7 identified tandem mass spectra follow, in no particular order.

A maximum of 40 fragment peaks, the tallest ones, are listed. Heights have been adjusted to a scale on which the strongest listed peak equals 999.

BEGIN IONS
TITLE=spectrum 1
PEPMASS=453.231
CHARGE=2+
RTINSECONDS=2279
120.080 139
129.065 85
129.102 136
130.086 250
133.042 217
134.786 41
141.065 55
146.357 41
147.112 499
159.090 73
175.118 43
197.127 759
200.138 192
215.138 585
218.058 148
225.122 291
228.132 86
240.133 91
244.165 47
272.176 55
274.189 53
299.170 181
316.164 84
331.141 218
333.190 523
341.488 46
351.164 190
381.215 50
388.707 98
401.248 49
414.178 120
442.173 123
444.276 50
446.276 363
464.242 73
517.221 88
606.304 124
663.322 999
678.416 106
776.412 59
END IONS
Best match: ELGC[Carbamidomethyl]LWK
Chance of being right: 0.99
Source protein: TspO/MBR family protein (tspo-1, C7FZU5)
Labelled peaks: y1-H2O 129.102, y1-NH3 130.086, imm C(cam) 133.042, y1 147.112, imm W 159.090, a2 215.138, internal GC[Carbamidomethyl] 218.058, b2-H2O 225.122, y2-NH3 316.164, internal LGC[Carbamidomethyl] 331.141, y2 333.190, y6++ 388.707, b4-H2O 442.173, y3 446.276, internal GC[Carbamidomethyl]LW 517.221, y4 606.304, y5 663.322, y6 776.412

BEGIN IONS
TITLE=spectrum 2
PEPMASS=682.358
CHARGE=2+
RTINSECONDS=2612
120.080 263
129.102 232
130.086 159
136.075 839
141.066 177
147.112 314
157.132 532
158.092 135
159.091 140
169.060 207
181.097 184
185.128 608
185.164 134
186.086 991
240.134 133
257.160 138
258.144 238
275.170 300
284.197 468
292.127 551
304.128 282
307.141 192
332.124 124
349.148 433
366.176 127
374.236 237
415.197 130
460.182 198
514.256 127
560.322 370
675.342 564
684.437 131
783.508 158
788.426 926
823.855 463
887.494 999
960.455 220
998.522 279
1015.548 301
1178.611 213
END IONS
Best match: ANYQVIDWVQK
Chance of being right: 0.90
Source protein: Calponin homology domain-containing protein (chdp-1, P91027)
Labelled peaks: y1-H2O 129.102, y1-NH3 130.086, imm Y 136.075, y1 147.112, a2 158.092, imm W 159.091, b2-NH3 169.060, b2 186.086, y2-H2O 257.160, y2-NH3 258.144, y2 275.170, internal YQ 292.127, b3-NH3 332.124, b3 349.148, y3 374.236, internal IDW 415.197, b4-NH3 460.182, y4 560.322, y5 675.342, y6 788.426, y7 887.494, y8-NH3 998.522, y8 1015.548, y9 1178.611

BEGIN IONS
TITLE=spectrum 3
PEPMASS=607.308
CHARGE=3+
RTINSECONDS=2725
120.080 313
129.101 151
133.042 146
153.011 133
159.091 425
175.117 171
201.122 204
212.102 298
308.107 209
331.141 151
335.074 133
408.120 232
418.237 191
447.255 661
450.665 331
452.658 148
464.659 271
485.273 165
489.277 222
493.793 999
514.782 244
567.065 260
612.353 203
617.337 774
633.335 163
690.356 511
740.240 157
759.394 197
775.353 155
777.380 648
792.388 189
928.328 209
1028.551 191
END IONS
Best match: FC[Carbamidomethyl]GNLSLPNSIQAAATR
Chance of being right: 0.90
Source protein: Transcription initiation factor IIB (ttb-1, O16991)
Labelled peaks: imm F 120.080, imm C(cam) 133.042, y1 175.117, b2 308.107, y4 418.237, y5 489.277, y10++ 514.782, y6 617.337, b7-NH3 775.353, y10 1028.551

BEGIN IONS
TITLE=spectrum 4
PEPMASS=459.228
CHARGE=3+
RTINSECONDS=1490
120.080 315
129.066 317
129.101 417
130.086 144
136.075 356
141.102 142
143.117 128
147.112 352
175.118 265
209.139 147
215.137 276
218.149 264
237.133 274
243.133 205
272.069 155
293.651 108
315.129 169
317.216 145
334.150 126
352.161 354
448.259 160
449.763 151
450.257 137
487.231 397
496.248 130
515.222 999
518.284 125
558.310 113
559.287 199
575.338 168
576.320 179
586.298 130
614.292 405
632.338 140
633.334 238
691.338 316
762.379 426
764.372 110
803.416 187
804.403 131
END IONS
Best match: HVDYVADQMVAK
Chance of being right: 0.99
Source protein: DNA topoisomerase 2 top-2 (top-2, Q23670)
Labelled peaks: y1-H2O 129.101, y1-NH3 130.086, imm Y 136.075, y1 147.112, a2 209.139, y2 218.149, b2 237.133, internal ADQ 315.129, y3 317.216, b3-H2O 334.150, b3 352.161, y4 448.259, a4 487.231, b4 515.222, y5-NH3 559.287, y5 576.320, a5 586.298, b5 614.292, y6 691.338, y7 762.379

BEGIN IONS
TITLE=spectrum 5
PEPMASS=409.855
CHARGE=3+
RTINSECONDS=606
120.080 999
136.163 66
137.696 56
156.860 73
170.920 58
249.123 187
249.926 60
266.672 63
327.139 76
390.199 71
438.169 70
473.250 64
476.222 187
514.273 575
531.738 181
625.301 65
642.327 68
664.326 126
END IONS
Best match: FEGDHQPQNR
Chance of being right: 0.90
Source protein: Fcf2 pre-rRNA processing C-terminal domain-containing protein (CELE_Y49F6B.2, Q9N4U1)
Labelled peaks: imm F 120.080, a2 249.123, y6++ 390.199, y8++ 476.222, y4 514.273, y9-H2O++ 531.738, y5-NH3 625.301, y5 642.327

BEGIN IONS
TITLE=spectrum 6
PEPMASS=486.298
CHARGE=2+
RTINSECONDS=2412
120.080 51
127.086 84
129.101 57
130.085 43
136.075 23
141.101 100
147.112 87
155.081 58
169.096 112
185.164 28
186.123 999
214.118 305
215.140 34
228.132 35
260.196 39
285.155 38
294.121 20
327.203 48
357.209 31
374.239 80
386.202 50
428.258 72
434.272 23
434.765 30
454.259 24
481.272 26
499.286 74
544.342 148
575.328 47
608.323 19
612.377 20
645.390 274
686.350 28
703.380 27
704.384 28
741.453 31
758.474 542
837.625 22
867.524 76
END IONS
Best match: NVLTGLNLK
Chance of being right: 0.99
Source protein: Myosin motor domain-containing protein (hum-4, Q20456)
Labelled peaks: y1-H2O 129.101, y1-NH3 130.085, y1 147.112, a2 186.123, b2 214.118, internal LT 215.140, internal LN 228.132, y2 260.196, internal GLN 285.155, b3 327.203, y3-NH3 357.209, y3 374.239, internal TGLN 386.202, y5 544.342, y6 645.390, y7-NH3 741.453, y7 758.474

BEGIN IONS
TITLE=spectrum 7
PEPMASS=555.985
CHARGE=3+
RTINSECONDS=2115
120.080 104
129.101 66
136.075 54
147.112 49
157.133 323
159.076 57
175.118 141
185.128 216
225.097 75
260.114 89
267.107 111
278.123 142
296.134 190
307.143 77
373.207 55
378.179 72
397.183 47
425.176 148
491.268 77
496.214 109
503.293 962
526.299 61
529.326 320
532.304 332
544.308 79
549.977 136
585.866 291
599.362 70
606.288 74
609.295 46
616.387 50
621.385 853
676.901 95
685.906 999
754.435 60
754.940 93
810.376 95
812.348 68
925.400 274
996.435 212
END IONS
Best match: ASHEAIGLATVTALRR
Chance of being right: 0.90
Source protein: Fructose-bisphosphate aldolase 2 (aldo-2, P46563)
Labelled peaks: internal AI-CO 157.133, b2 159.076, y1 175.118, internal AI 185.128, internal SH 225.097, internal HE 267.107, b3-H2O 278.123, b3 296.134, internal ATVT 373.207, a4 397.183, b4 425.176, b5 496.214, y14+++ 503.293, y10++ 529.326, y15+++ 532.304, parent-H2O+++ 549.977, y11++ 585.866, y5-NH3 599.362, b6 609.295, y5 616.387, y12++ 621.385, y13-H2O++ 676.901, y13++ 685.906, y14++ 754.435, y14++ 13C 754.940

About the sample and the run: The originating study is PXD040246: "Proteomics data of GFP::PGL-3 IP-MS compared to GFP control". Sample organism: Caenorhabditis elegans. The sample: material: embryos; treatment: heat stress (26 °C); extract: GFP-Trap immunoprecipitation. Digest: trypsin. Spectra were acquired by HCD fragmentation; the instrument was Orbitrap Exploris 480.